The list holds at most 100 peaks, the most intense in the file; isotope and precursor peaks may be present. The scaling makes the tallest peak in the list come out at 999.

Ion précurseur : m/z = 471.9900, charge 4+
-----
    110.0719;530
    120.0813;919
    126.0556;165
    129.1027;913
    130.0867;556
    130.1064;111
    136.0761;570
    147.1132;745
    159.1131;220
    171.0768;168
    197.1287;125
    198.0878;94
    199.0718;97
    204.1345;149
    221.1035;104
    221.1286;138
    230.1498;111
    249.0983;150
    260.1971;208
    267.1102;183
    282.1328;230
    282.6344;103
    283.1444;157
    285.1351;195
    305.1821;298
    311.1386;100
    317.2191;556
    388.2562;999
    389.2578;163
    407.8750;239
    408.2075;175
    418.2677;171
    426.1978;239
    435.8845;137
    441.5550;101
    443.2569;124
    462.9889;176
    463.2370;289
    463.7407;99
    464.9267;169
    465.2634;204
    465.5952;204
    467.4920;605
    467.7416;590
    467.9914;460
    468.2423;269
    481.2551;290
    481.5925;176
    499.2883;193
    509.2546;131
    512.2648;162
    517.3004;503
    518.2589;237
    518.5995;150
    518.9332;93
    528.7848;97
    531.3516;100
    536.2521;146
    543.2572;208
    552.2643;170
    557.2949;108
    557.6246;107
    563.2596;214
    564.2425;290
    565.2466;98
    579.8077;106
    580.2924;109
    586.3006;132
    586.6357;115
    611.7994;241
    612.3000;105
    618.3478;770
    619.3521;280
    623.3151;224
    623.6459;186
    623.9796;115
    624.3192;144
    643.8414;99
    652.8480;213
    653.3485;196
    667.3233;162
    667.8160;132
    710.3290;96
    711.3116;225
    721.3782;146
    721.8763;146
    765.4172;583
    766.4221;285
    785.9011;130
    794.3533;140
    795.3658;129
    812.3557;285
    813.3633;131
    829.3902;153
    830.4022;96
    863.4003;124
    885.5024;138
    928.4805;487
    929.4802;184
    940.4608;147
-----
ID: QSVEHFTKYFTEAGLK (strong)
Modified residues: none
Molecular formula: C87H129N21O26
Calculated monoisotopic mass: 1883.9418 Da
Share of listed intensity explained: 72%
Backbone bonds with an ion: 14 of 15
Source protein: eIF5-mimic protein 2 (BZW1, Q7L1Q6)
Location: 224-239
Taxon: Homo sapiens
Order not shown by the fragments: F6-T7
Assigned peaks: y1 (147.1132) | y2 (260.1971) | y3 (317.2191) | y3++ (159.1131) | y4 (388.2562) | y5 (517.3004) | y6 (618.3478) | y7 (765.4172) | y8 (928.4805) | y11++ (652.8480) | y12++ (721.3782) | y12+++ (481.2551) | y13++ (785.9011) | y14+++ (557.2949) | y15+++ (586.3006) | b7 (829.3902) | b15+++ (580.2924) | y1-H2O (129.1027) | y1-NH3 (130.0867) | y5-H2O (499.2883) | y11-H2O++ (643.8414) | b2-H2O (198.0878) | b2-NH3 (199.0718) | b4-H2O (426.1978) | b5-H2O (563.2596) | b5-NH3 (564.2425) | b5-H2O++ (282.1328) | b6-H2O (710.3290) | b6-NH3 (711.3116) | b7-NH3 (812.3557) | b8-NH3 (940.4608) | b9-NH3++ (552.2643) | precursor-H2O++++ (467.4920) | precursor-NH3++++ (467.7416) | int(TK) (230.1498) | int(EH-H2O) (249.0983) | int(EH) (267.1102) | int(YF-CO) (283.1444) | int(HF) (285.1351) | int(YF) (311.1386) | Imm-H (110.0719) | Imm-F (120.0813) | Imm-Y (136.0761) | y1-H2O isotope (130.1064) | b5-H2O++ isotope (282.6344) | y4 isotope (389.2578) | precursor-NH3++++ isotope (467.9914) | precursor-NH3++++ 2nd isotope (468.2423) | y12+++ isotope (481.5925) | y14+++ isotope (557.6246) | b5-NH3 isotope (565.2466) | y15+++ isotope (586.6357) | y6 isotope (619.3521) | y11++ isotope (653.3485) | y12++ isotope (721.8763) | y7 isotope (766.4221) | b7-NH3 isotope (813.3633) | y8 isotope (929.4802)

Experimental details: The sample under study is from Homo sapiens. The proteins were cleaved with trypsin. Fragmentation was carried out by HCD.